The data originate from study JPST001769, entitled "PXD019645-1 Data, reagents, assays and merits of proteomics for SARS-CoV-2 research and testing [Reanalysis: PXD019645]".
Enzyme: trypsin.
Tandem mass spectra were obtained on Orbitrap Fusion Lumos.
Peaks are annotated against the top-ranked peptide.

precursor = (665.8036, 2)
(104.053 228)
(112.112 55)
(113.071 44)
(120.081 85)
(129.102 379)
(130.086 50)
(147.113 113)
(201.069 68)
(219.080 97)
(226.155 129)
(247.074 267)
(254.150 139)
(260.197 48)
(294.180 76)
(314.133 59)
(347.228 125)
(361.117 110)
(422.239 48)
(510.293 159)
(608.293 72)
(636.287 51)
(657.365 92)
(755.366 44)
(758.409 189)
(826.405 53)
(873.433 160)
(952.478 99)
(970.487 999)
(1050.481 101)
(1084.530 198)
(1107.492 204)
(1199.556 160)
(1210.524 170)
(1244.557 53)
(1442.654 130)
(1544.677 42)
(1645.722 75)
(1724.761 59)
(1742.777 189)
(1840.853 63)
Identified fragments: y1 at 147.113; y2 at 260.197; y3 at 347.228; y4 at 510.293; y5 at 657.365; y6 at 758.409; y7 at 873.433; y8 at 970.487; y9 at 1084.530; y10 at 1199.556; b2 at 247.074; b3 at 361.117; y1-H2O at 129.102; y1-NH3 at 130.086; y8-H2O at 952.478; a2 at 219.080; internal PDT at 314.133; immonium M at 104.053; immonium F at 120.081
Peptide: MDNPDTFYSLK (confidence 99%)
Mass error: +1.2 ppm
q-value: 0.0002
Observed mass: 1329.593 Da